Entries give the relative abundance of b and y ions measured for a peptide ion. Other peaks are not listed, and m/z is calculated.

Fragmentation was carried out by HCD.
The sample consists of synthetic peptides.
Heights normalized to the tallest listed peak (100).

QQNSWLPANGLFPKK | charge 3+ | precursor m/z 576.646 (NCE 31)
147.1128 30 y1
257.1244 6 b2
275.2078 6 y2
345.2209 3 y6²⁺
371.1674 2 b3
372.2605 42 y3
402.2423 2 y7²⁺
458.1994 5 b4
486.2873 100 y9²⁺
519.3289 21 y4
542.8293 17 y10²⁺
632.4130 4 y5
635.8690 3 y11²⁺
644.2787 22 b5
679.3850 3 y12²⁺
689.4344 17 y6
736.4064 3 y13²⁺
757.3628 18 b6
800.4357 6 y14²⁺
803.4774 35 y7
874.5145 22 y8
971.5673 95 y9
1084.6514 4 y10

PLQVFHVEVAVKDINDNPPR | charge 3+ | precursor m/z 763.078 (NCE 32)
175.1190 62 y1
211.1441 62 b2
339.2027 81 b3
369.2245 57 y3
438.2711 24 b4
475.7584 33 b8²⁺
483.2674 90 y4
525.2925 19 b9²⁺
534.7753 19 y9²⁺
712.3373 52 y6
731.9062 19 b13²⁺
821.4669 19 b7
825.4213 48 y7
851.9472 24 y15²⁺
925.4814 62 y16²⁺
940.4483 100 y8
950.5094 33 b8
975.0156 38 y17²⁺
1039.0449 43 y18²⁺
1068.5432 67 y9
1095.5869 24 y19²⁺
1120.6150 43 b10
1167.6117 29 y10
1219.6833 19 b11
1238.6488 33 y11
1466.7598 24 y13

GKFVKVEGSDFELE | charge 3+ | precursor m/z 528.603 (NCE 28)
148.0604 100 y1
186.1237 13 b2
261.1445 39 y2
333.1921 4 b3
432.2605 13 b4
524.2771 20 b10²⁺
560.3555 3 b5
597.8113 19 b11²⁺
659.4239 4 b6
662.3326 49 b12²⁺
718.8746 8 b13²⁺
788.4665 3 b7
932.5200 1 b9
1047.5470 5 b10
1194.6154 3 b11
1323.6580 6 b12

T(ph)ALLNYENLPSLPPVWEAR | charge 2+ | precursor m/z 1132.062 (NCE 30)
366.1425 9 b3
375.1987 6 y3
561.2780 13 y4
854.4519 82 y7
967.5359 10 y8
1151.6207 100 y10
1264.7048 10 y11
1378.7478 11 y12
1670.8536 7 y14

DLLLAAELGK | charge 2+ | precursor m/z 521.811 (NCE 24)
204.1343 5 y2
229.1183 74 b2
317.2183 5 y3
342.2024 59 b3
351.2133 2 y7²⁺
407.7553 15 y8²⁺
446.2609 5 y4
455.2864 13 b4
517.2980 24 y5
526.3235 5 b5
588.3351 89 y6
597.3607 1 b6
701.4192 100 y7
726.4033 1 b7
814.5033 62 y8

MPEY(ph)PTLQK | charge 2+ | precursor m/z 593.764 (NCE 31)
147.1128 9 y1
229.1005 2 b2
275.1714 4 y2
358.1431 4 b3
388.2554 2 y3
528.2441 100 y8²⁺
586.3559 16 y5
601.1728 6 b4
799.2732 3 b6
829.3856 7 y6
912.3573 2 b7
958.4282 8 y7
1055.4810 19 y8

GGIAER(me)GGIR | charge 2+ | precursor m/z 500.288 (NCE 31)
115.0502 2 b2
175.1190 100 y1
228.1343 46 b3
286.6850 90 y5²⁺
299.1714 17 b4
345.2245 4 y3
351.2063 3 y6²⁺
386.7249 9 y7²⁺
402.2459 53 y4
428.2140 4 b5
443.2669 4 y8²⁺
471.7776 4 y9²⁺
598.3307 9 b6
655.3522 4 b7
712.3737 29 b8
825.4577 64 b9

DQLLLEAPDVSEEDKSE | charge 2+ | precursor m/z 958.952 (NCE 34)
244.0928 100 b2
357.1768 77 b3
363.1874 5 y3
470.2609 18 b4
478.2144 5 y4
583.3450 4 b5
607.2570 5 y5
712.3876 2 b6
736.2996 4 y6
823.3316 10 y7
922.4000 6 y8
1037.4269 2 y9
1134.4797 18 y10
1205.5168 10 y11
1334.5594 4 y12
1447.6434 2 y13

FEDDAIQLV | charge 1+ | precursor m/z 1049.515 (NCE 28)
118.0863 11 y1
231.1703 4 y2
277.1183 26 b2
359.2289 22 y3
392.1452 28 b3
472.3130 5 y4
507.1722 38 b4
578.2093 100 b5
691.2933 59 b6
819.3519 48 b7
932.4360 30 b8

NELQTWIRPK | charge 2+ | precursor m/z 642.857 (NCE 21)
244.0928 61 b2
244.1656 47 y2
357.1768 53 b3
400.2667 45 y3
464.7718 12 y7²⁺
485.2354 23 b4
513.3508 29 y4
521.3138 100 y8²⁺
585.8351 9 y9²⁺
586.2831 8 b5
699.4301 35 y5
772.3624 14 b6
800.4777 82 y6
885.4465 12 b7
928.5363 74 y7

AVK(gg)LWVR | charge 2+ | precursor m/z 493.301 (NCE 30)
171.1128 17 b2
175.1190 20 y1
274.1874 15 y2
408.2480 40 y5²⁺
413.2507 23 b3
457.7822 21 y6²⁺
460.2667 46 y3
526.3348 4 b4
573.3508 85 y4
712.4141 2 b5
811.4825 2 b6
815.4886 100 y5
914.5571 3 y6

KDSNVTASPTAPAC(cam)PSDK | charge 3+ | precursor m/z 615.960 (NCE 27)
147.1128 3 y1
244.1292 1 b2
323.1638 2 b6²⁺
358.6823 1 b7²⁺
387.6762 68 y7²⁺
402.1983 6 b8²⁺
423.1947 11 y8²⁺
446.2245 15 y4
450.7247 2 b9²⁺
501.2485 5 b10²⁺
522.2449 28 y10²⁺
536.7671 2 b11²⁺
544.2725 9 b5
565.7610 4 y11²⁺
585.2935 1 b12²⁺
606.2552 9 y5
645.3203 5 b6
677.2923 8 y6
716.3574 19 b7
774.3451 100 y7
803.3893 38 b8
845.3822 15 y8
946.4299 8 y9
1001.4898 7 b10
1043.4827 10 y10
1072.5270 14 b11

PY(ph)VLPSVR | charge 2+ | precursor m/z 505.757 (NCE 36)
175.1190 34 y1
274.1874 4 y2
341.0897 93 b2
361.2194 6 y3
440.1581 52 b3
458.2722 100 y4
553.2422 26 b4
571.3562 42 y5
650.2949 1 b5
670.4246 69 y6
737.3270 3 b6
913.4543 50 y7

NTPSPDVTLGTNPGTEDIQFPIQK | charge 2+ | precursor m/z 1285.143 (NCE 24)
275.1714 4 y2
485.3082 48 y4
632.3766 16 y5
711.3308 8 b7
760.4352 8 y6
812.3785 8 b8
873.5193 8 y7
925.4625 12 b9
982.4840 8 b10
988.5462 8 y8
1083.5317 4 b11
1085.5549 20 y20²⁺
1177.5974 100 y22²⁺
1197.5746 16 b12
1228.1212 8 y23²⁺
1372.7107 48 y12
1486.7537 12 y13
1587.8013 4 y14
1644.8228 20 y15
1757.9069 8 y16
1858.9545 12 y17